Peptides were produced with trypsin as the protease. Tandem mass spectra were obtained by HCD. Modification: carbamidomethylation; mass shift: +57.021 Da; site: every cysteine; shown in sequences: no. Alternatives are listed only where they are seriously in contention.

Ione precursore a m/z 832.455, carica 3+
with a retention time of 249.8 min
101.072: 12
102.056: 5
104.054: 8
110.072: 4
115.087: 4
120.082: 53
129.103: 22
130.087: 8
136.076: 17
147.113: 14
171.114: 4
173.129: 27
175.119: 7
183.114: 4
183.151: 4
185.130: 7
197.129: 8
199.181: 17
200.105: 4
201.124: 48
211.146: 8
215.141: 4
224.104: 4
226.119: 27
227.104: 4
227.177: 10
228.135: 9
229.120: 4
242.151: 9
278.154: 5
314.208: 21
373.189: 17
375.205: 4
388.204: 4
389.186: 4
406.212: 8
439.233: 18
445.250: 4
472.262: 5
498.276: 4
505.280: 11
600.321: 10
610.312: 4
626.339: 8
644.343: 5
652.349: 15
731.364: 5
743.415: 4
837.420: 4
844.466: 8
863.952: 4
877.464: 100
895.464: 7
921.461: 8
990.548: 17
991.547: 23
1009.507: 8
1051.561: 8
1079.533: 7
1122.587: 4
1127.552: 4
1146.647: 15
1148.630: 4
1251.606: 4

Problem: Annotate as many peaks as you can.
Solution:
y1+ +K	147.113
y2+ +M	278.154
y3+ +Q	406.212
y4+ +V	505.280
y5+ +F	652.349
y7+ +PQ	877.464
y7++	439.233
y8+ +I	990.548
y10+ +GV	1146.647
b2+ +SL	201.124
b3+ +L	314.208
b4+ +M	445.250
b7+ +AGA	644.343
b8+ +V	743.415
y1-H2O+	129.103
y1-NH3+	130.087
y3-H2O+	388.204
y3-NH3+	389.186
b2-H2O+	183.114
b5-H2O+	498.276
b7-H2O+	626.339
a2+	173.129
internal-AV	171.114
internal-IP-CO	183.151
internal-LL-CO	199.181
internal-AGA	200.105
internal-IP	211.146
internal-PQ	226.119
internal-LL	227.177
internal-VQ	228.135
internal-AVA	242.151
internal-PQF	373.189
internal-QFV	375.205
immonium Q	101.072
immonium M	104.054
immonium F	120.082

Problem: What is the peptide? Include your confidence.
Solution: SLLMAGAVASSTFLGVIPQFVQMK
Match confidence: 0.99

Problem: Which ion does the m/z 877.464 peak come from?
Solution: The m/z 877.464 peak is y7+, meaning the last 7 residues (PQFVQMK), charge 1+.

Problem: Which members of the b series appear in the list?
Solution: b2, b3, b4, b7 and b8.

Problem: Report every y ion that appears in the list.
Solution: y1, y2, y3, y4, y5, y7, y8 and y10.

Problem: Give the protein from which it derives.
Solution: Sideroflexin-4 (SFXN4, Q6P4A7), residues 165 to 188.